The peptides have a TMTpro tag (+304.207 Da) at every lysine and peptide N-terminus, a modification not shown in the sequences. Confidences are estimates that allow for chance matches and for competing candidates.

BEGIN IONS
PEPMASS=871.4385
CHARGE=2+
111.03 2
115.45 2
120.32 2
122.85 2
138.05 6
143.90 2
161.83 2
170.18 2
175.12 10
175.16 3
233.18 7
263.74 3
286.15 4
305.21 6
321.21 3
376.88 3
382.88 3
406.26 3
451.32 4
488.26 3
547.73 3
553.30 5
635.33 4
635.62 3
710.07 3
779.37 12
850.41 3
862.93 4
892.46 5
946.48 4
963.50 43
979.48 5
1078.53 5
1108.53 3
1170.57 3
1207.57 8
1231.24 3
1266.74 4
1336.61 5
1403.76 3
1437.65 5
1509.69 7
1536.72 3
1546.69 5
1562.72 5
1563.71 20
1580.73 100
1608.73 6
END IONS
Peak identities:
175.12,y1
286.15,y2-NH3
305.21,intact tag
406.26,b1
488.26,y4
635.33,y5
779.37,b4
850.41,y7
862.93,precursor-NH3++
892.46,b5
946.48,y8-NH3
963.50,y8
979.48,b6
1078.53,y9
1207.57,y10
1336.61,y11
Interpretation: TEEDLSQFGQQR - confident
Calculated mass: 1740.8603 Da; Matched intensity: 36%; Cleavages seen: 9 of 11; Order not shown by the fragments: G9-Q11

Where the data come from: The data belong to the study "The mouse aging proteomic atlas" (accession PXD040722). Taxonomy: Mus musculus. Conditions of this sample: strain: C57BL/6J; genotype: wild type; mixed in run: ages 6, 15, 24 and 30 months. Digestion enzyme: trypsin. Note that the instrument was Orbitrap Fusion Lumos.